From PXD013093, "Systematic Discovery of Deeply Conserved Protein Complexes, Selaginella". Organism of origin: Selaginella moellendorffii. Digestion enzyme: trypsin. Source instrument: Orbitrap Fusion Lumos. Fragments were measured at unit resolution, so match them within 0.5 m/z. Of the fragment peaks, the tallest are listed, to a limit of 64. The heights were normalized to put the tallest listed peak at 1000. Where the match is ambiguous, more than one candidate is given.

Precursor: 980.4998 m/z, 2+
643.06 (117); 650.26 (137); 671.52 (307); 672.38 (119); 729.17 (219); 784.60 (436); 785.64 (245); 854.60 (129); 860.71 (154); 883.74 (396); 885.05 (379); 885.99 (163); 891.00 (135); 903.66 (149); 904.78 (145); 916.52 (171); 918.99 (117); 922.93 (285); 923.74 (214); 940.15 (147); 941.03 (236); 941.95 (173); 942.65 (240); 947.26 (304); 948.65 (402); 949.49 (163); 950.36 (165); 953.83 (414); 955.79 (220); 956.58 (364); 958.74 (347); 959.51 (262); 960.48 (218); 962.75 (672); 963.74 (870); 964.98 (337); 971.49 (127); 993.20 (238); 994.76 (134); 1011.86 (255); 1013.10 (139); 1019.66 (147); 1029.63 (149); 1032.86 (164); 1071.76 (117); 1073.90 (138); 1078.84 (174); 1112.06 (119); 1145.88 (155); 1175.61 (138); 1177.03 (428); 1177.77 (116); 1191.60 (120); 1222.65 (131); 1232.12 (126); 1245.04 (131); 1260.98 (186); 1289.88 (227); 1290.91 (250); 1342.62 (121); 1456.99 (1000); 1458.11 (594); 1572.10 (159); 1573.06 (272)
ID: GLAFDPVDYVVLSDFFR
Estimated confidence: probable
Mods: none
Chemical formula: C94H134N20O26
Theoretical neutral mass: 1958.9778 Da
Precursor error: +3.7 ppm
Matched intensity: 25%
Backbone bonds with an ion: 6 of 16
Protein: MACPF domain-containing protein (SELMODRAFT_415635, D8RWR9)
Location: 392-408
Precursor neutral mass: 1958.985 Da
Stretches of unproven order: G1-F4, P6-D8, Y9-V10, S13-R17
Marked peaks: {"y5": 671.52, "y6": 784.60, "y7": 883.74, "y9": 1145.88, "y12": 1456.99, "y12++": 729.17, "y13": 1572.10, "b12": 1289.88, "y5 iso1": 672.38, "y6 iso1": 785.64, "y12 iso1": 1458.11}